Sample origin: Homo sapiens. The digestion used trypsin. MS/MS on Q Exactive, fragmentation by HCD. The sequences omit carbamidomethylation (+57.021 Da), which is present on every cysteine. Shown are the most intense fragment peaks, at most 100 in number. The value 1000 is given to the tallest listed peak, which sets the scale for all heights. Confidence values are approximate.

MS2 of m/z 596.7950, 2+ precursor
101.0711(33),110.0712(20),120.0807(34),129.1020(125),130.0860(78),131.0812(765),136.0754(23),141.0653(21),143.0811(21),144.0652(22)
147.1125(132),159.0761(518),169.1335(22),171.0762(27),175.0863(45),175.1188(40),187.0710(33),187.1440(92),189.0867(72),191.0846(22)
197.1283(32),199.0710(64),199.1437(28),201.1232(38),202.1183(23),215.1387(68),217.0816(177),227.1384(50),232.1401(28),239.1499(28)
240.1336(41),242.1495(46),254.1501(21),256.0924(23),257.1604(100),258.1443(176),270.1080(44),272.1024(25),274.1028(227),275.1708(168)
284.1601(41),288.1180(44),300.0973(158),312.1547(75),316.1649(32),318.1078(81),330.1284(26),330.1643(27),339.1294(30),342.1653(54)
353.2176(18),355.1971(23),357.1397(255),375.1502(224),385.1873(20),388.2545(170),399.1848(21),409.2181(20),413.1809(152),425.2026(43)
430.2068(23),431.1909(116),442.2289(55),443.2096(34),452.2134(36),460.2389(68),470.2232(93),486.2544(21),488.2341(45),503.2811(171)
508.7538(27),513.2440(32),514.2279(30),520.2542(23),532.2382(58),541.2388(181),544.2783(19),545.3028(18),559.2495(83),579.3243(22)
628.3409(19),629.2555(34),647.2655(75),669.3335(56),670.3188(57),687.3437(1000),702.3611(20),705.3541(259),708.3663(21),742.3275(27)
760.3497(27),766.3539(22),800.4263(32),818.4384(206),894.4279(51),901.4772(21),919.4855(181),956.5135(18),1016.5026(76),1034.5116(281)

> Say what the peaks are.
147.1125 is y1 +K; 275.1708 is y2 +Q; 388.2545 is y3 +I; 503.2811 is y4 +D; 705.3541 is y5 +W[Oxidation]; 818.4384 is y6 +L; 919.4855 is y7 +T; 1034.5116 is y8 +D; 159.0761 is b2 +SA; 274.1028 is b3 +D; 375.1502 is b4 +T; 488.2341 is b5 +L; 129.1020 is y1-H2O; 130.0860 is y1-NH3; 257.1604 is y2-H2O; 258.1443 is y2-NH3; 486.2544 is y4-NH3; 687.3437 is y5-H2O; 800.4263 is y6-H2O; 901.4772 is y7-H2O; 1016.5026 is y8-H2O; 508.7538 is y8-H2O 2+; 544.2783 is y9-H2O 2+; 141.0653 is b2-H2O; 256.0924 is b3-H2O; 357.1397 is b4-H2O; 470.2232 is b5-H2O; 131.0812 is a2; 460.2389 is a5; 187.0710 is internal-AD; 187.1440 is internal-TL-CO; 189.0867 is internal-DT-CO; 197.1283 is internal-TL-H2O; 199.0710 is internal-DT-H2O; 215.1387 is internal-TL; 217.0816 is internal-DT; 242.1495 is internal-IQ; 270.1080 is internal-ADT-H2O; 288.1180 is internal-ADT; 312.1547 is internal-DTL-H2O; 316.1649 is internal-LW[Oxidation]; 318.1078 is internal-W[Oxidation]D; 330.1643 is internal-DTL; 431.1909 is internal-LW[Oxidation]D; 532.2382 is internal-DTLW[Oxidation]; 559.2495 is internal-W[Oxidation]DIQ; 101.0711 is immonium Q

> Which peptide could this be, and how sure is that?
1) SADTLW[Oxidation]DIQK: 0.90

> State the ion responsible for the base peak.
At m/z 687.3437: y5-H2O, corresponding to the last 5 residues (WDIQK), charge 1+ after loss of water.

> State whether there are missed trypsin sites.
It has none.

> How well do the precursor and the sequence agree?
The m/z should be 596.7959 in theory, so the error is -1.4 ppm.